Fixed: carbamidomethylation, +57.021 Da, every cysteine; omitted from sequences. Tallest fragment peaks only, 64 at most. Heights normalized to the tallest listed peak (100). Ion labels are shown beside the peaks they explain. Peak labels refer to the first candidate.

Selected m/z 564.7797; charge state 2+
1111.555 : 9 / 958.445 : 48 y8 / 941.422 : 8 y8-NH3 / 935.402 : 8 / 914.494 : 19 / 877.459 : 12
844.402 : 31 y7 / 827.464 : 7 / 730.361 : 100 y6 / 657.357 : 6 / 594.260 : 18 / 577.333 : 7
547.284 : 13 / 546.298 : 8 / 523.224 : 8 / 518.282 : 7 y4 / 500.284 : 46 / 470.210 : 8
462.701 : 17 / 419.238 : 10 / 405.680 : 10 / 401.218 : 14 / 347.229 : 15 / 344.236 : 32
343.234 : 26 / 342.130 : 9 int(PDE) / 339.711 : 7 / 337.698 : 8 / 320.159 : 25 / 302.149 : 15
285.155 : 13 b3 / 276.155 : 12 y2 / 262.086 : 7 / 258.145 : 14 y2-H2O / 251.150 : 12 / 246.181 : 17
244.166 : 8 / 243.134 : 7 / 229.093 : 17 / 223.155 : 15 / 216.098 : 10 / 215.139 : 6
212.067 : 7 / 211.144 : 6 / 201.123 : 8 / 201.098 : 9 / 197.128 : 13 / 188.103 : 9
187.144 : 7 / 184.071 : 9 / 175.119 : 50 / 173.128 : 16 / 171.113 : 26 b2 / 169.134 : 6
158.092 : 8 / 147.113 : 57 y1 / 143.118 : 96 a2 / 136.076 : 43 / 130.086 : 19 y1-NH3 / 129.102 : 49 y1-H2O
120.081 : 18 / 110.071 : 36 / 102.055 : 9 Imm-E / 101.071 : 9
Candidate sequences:
#1 GINNPDEIEK, 99%
Modified residues: none
Calculated mass: 1127.5459 Da
Precursor mass error: -0.9 ppm
Intensity explained: 41%
Cleavages seen: 6 of 9
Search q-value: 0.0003
Precursor neutral mass: 1127.545 Da
Stretches of unproven order: G1-I2, P5-D6, E7-I8

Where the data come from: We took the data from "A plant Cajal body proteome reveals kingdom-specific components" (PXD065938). The biological material was derived from Nicotiana benthamiana. Conditions of this sample: material: leaf nuclear fractions and isolated Cajal bodies; extract: fluorescence-activated sorted nuclei and particles, crosslink reversed; method: label-free, Orbitrap Exploris 480, top20 HCD; pooled peak list. Digestion: trypsin. Note that fragments of known charge are reported as if singly charged.